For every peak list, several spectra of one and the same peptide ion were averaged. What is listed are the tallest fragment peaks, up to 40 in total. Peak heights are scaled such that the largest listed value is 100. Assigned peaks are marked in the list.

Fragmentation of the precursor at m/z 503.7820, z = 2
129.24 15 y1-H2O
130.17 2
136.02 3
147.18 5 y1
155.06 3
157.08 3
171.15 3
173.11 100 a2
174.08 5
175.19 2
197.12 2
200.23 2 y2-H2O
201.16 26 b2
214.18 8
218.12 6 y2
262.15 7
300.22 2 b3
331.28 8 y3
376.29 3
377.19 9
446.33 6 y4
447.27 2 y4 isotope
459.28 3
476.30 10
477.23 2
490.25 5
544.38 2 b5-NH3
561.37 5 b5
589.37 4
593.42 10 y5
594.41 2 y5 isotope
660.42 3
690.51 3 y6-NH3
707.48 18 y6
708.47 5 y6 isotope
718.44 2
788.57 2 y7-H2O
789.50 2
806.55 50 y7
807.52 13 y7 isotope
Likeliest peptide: TVVNFDIAK
Estimated probability: 99%
Chemical formula: C46H75N11O14
Share of listed intensity explained: 78%
Bond coverage: 7 of 8

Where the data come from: Sampled organism(s): Zea mays. Fragmentation was carried out by HCD. The fragment scans are low resolution (about ±0.5 m/z).